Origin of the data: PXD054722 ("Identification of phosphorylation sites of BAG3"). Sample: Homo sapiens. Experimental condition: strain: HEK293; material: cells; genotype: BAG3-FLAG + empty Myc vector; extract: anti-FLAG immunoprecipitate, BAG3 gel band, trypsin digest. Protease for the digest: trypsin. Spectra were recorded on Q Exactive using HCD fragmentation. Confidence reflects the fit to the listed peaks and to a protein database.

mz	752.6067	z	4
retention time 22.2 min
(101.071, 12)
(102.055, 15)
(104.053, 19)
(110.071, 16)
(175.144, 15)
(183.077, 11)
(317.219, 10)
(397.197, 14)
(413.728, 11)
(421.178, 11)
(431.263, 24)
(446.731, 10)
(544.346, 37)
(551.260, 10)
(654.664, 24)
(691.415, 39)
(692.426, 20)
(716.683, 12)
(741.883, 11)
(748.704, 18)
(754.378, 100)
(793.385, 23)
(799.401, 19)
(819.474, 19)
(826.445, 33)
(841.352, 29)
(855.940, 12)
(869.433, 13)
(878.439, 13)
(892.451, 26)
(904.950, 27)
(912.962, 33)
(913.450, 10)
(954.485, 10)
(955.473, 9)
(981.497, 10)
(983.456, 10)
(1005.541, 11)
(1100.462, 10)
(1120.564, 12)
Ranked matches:
1. (+42.01)-SAATHSPM(+15.99)MQVASGNGDRDPLPPGWEIK 60%
Precursor neutral mass: 3006.398 Da
Labelled peaks: 101.071 = Imm-Q, 102.055 = a1+, 104.053 = Imm-M, 110.071 = Imm-H, 183.077 = b2-H2O+, 413.728 = y7++, 421.178 = b8++, 826.445 = y7+, 841.352 = b8+, 869.433 = y16++, 904.950 = y17++, 954.485 = y18++